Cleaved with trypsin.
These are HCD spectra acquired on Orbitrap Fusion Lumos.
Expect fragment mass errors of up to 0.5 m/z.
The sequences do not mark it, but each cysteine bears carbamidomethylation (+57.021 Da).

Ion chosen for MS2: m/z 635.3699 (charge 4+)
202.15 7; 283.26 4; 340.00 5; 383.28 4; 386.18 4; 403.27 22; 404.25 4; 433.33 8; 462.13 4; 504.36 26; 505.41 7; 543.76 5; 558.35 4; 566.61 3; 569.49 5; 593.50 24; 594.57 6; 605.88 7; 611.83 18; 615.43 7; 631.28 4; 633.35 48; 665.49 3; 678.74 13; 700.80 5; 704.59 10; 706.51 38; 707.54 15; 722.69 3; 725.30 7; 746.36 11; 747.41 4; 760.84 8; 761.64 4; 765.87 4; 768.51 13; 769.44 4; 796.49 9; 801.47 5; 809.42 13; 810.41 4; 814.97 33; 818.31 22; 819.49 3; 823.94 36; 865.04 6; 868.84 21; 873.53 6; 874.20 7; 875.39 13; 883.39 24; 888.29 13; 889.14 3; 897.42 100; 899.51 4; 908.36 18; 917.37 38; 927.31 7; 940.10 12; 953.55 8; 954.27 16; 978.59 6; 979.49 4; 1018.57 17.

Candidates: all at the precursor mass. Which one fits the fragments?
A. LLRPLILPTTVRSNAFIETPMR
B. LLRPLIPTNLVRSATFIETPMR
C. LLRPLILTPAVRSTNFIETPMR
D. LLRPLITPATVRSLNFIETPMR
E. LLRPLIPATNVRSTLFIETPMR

B, that is, LLRPLIPTNLVRSATFIETPMR. How many b and y ions match? 18 for A, 22 for B, 20 for C, 18 for D and 20 for E.

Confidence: secure
Annotated peaks: 403.27 is y_3, 202.15 is y_3^2+, 504.36 is y_4, 633.35 is y_5, 746.36 is y_6, 704.59 is y_12^2+, 818.31 is y_14^2+, 868.84 is y_15^2+, 917.37 is y_16^2+, 611.83 is y_16^3+, 383.28 is b_3, 593.50 is b_5, 706.51 is b_6, 823.94 is b_15^2+, 897.42 is b_16^2+, 953.55 is b_17^2+, 386.18 is y_3-17, 888.29 is b_16-18^2+, 1018.57 is b_9 or b_18^2+, 404.25 is y_3 13C, 505.41 is y_4 13C, 594.57 is b_5 13C, 707.54 is b_6 13C, 747.41 is y_6 13C